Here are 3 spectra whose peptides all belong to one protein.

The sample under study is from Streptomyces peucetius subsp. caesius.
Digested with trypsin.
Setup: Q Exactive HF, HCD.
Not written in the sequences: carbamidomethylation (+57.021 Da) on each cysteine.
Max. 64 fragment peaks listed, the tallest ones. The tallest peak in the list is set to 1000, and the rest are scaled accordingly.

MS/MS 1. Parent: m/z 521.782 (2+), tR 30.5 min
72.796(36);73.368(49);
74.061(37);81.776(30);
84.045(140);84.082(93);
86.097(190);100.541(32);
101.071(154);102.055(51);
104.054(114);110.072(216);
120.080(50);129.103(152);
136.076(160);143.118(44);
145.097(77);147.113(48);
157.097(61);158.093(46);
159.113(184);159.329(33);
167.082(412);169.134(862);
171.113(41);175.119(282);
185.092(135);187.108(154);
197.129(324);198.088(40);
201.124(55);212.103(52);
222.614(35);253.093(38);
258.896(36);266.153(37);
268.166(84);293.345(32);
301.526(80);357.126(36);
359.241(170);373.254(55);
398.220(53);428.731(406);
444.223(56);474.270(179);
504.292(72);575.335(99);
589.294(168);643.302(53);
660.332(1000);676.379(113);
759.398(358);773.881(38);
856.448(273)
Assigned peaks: imm L/I = 86.097 | internal-VA-CO = 143.118 | internal-SP-CO = 157.097 | y1-NH3 = 158.093 | a2 = 159.113 | internal-SP-H2O = 167.082 | internal-PV-CO = 169.134 | internal-VA = 171.113 | y1 = 175.119 | internal-SP = 185.092 | b2 = 187.108 | internal-PV = 197.129 | b3-H2O = 266.153 | internal-PVA = 268.166 | y3 = 359.241 | y8++ = 428.731 | y4 = 474.270 | y5 = 589.294 | y6-NH3 = 643.302 | y6 = 660.332 | y7 = 759.398 | y8 = 856.448
First choice: VSPVADDLAR
ID confidence: very strong

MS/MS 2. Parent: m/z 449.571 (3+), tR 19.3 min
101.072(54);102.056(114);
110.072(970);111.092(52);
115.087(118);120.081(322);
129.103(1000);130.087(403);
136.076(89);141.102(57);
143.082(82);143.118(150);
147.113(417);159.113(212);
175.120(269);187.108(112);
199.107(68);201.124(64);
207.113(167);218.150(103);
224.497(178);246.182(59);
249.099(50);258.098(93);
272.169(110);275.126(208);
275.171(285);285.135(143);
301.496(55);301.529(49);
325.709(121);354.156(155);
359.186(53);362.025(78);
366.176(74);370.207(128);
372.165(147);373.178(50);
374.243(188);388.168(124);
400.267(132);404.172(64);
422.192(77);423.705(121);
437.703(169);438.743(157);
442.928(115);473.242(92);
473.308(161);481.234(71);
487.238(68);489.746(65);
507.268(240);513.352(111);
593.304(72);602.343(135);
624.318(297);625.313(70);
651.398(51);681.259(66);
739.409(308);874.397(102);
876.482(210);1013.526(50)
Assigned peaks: imm E = 102.056 | imm H = 110.072 | imm F = 120.081 | y1-H2O = 129.103 | y1-NH3 = 130.087 | y1 = 147.113 | a2 = 159.113 | b2 = 187.108 | y2-NH3 = 201.124 | y2 = 218.150 | internal-HH = 275.126 | y3 = 275.171 | internal-FH = 285.135 | internal-SFH-H2O = 354.156 | internal-HEV = 366.176 | y7++ = 370.207 | internal-SFH = 372.165 | b6++ = 373.178 | y4 = 374.243 | internal-FHH = 422.192 | b7++ = 437.703 | y8++ = 438.743 | y5 = 473.308 | b8++ = 487.238 | y9++ = 507.268 | y11++ = 624.318 | y7 = 739.409 | b7 = 874.397 | y9 = 1013.526
First choice: VSFHHHEVVGAK
ID confidence: very strong

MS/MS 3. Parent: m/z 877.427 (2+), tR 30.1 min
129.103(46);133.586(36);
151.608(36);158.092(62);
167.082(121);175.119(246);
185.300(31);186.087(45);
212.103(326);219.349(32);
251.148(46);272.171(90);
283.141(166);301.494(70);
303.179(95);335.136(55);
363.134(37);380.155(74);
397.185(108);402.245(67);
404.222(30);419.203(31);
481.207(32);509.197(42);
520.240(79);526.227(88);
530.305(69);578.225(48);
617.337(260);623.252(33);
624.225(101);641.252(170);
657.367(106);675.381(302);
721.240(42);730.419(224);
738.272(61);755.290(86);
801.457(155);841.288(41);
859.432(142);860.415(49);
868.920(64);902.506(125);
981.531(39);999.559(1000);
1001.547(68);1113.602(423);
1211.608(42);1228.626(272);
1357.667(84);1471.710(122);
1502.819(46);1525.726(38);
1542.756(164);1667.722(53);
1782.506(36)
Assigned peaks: y1-NH3 = 158.092 | y1 = 175.119 | internal-NA = 186.087 | b2 = 212.103 | b3 = 283.141 | y2 = 303.179 | b4-NH3 = 380.155 | b4 = 397.185 | y3 = 402.245 | b5-NH3 = 509.197 | b5 = 526.227 | y4 = 530.305 | y5 = 617.337 | b6-NH3 = 624.225 | b6 = 641.252 | y6 = 730.419 | b7-NH3 = 738.272 | b7 = 755.290 | y7 = 801.457 | precursor-NH3++ = 868.920 | y8 = 902.506 | y9 = 999.559 | y10 = 1113.602 | y11-NH3 = 1211.608 | y11 = 1228.626 | y12 = 1357.667 | y13 = 1471.710 | y14-NH3 = 1525.726 | y14 = 1542.756
First choice: PNANEDNPTALSQVQR
ID confidence: very strong

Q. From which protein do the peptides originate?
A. CCA tRNA nucleotidyltransferase (OGH68_18555, A0ABY6IBP5).

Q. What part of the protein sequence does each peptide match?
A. PNANEDNPTALSQVQR (2-17), VSPVADDLAR (26-35), VSFHHHEVVGAK (324-335).

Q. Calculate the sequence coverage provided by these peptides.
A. Of 488 residues, they cover 38 (8%).